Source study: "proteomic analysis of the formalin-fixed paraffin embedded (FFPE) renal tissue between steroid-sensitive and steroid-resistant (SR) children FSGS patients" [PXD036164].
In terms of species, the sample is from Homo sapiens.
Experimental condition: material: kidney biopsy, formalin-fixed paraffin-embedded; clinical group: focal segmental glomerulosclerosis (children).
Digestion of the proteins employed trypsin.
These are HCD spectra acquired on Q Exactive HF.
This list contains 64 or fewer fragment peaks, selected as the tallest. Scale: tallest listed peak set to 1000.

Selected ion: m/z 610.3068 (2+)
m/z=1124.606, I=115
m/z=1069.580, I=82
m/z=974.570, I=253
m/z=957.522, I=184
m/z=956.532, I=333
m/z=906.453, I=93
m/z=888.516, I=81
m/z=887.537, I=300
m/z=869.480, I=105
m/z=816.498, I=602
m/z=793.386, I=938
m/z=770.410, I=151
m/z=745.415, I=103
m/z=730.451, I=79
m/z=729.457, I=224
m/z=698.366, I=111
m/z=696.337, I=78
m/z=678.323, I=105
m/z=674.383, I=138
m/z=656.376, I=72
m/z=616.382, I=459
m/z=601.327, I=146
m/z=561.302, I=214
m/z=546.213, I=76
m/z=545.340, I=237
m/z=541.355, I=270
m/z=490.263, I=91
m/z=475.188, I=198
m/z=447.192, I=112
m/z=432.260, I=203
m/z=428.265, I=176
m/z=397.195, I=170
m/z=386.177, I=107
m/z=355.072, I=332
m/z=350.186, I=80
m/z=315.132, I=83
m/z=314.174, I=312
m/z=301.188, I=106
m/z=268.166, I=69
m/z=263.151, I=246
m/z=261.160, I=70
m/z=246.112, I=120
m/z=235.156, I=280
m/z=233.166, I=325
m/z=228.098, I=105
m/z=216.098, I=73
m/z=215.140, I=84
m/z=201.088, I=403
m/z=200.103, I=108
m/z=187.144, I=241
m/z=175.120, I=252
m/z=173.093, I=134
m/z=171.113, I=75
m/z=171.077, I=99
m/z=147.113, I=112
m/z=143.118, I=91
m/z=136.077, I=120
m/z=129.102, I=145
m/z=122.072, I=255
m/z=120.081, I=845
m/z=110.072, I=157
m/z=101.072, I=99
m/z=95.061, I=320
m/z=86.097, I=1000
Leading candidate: [-17.0265]-QDTFALASQQK
Match probability: 99%
Mods: cyclisation to pyroglutamate on the N-terminus
Theoretical neutral mass: 1218.5881 Da
Mass error: +9.0 ppm
Bond coverage: 5 of 10
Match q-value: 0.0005
Protein's organism: Homo sapiens
Annotation:
y1 147.11
y4 490.26
y5 561.30
y6 674.38
y7 745.42
b4 475.19
b5 546.21
y1-H2O 129.10
y6-H2O 656.38
imm. L/I 86.10
imm. Q 101.07
imm. F 120.08